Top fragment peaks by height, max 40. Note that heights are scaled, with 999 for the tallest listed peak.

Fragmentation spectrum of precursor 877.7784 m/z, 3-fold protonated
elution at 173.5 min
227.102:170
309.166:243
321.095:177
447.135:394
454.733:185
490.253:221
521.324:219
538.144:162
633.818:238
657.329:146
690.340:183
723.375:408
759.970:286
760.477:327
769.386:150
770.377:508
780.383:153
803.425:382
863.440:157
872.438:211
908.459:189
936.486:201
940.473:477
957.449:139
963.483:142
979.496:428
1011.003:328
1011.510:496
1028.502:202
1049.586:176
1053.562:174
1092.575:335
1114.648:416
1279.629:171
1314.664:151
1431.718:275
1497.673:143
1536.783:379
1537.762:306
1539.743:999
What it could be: {"(carb)-HKLVSDGQALPEMEIHLQTNAEK": "99%"}
PTMs: carbamylation on the N-terminus
Elemental formula: C112H183N33O38S
Monoisotopic mass: 2630.3122 Da
Mass error: +0.4 ppm
Matched intensity: 50%
Bond coverage: 11 of 22
Protein: Heat shock protein 75 kDa, mitochondrial (TRAP1, Q12931)
Measured neutral mass: 2630.313 Da
Assignments:
227.102: internal-PE
309.166: b(2)
454.733: b(8)(2+)
490.253: b(9)(2+)
521.324: b(4)
657.329: y(11)(2+)
690.340: y(6)
723.375: b(6)
770.377: y(13)(2+)
803.425: y(7)
908.459: b(8)
940.473: y(8)
979.496: b(9)
1053.562: y(9)
1092.575: b(10)
1431.718: b(13)-H2O
1539.743: y(13)

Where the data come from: The material is from Homo sapiens. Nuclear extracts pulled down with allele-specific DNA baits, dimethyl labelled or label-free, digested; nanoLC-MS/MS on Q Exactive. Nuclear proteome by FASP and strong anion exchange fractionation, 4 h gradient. Sample conditions: strain: LoVo. Proteins were subjected to digestion with trypsin. The spectra were recorded with HCD fragmentation.